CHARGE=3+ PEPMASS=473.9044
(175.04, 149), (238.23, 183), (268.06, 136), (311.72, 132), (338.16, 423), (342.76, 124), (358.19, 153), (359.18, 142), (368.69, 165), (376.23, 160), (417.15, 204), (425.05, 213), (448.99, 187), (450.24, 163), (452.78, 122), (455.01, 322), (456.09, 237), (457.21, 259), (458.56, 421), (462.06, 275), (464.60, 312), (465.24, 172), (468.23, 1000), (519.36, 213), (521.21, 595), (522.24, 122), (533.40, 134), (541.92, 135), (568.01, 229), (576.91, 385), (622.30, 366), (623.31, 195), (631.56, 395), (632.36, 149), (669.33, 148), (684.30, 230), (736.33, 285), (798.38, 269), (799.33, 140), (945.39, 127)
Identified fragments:
175.04,y1
338.16,y2
238.23,y3++
622.30,y4
311.72,y4++
736.33,y5
368.69,y5++
358.19,b1
521.21,b2
684.30,b3
798.38,b4
945.39,b5
541.92,b6++
457.21,y3-H2O
468.23,prec-H2O+++
522.24,b2 iso1
799.33,b4 iso1
Interpretation: [TMT6plex]-QYYNFHYR
Estimated probability: 0.99
Monoisotopic mass: 1418.6934 Da; Error: -1.4 ppm; Share of listed intensity explained: 48%; Bond coverage: 7 of 7; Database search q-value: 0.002; Protein: Rod cGMP-specific 3',5'-cyclic phosphodiesterase subunit alpha (Pde6a, P27664); Location: 22-29; Neutral mass: 1418.691 Da; Stretches of unproven order: none

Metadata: The biological source of the sample is Mus musculus. The protein sample was treated with trypsin for digestion. Instrument: Orbitrap Fusion Lumos (fragmentation by CID). Fragment masses are of low resolution, good to about 0.5 m/z.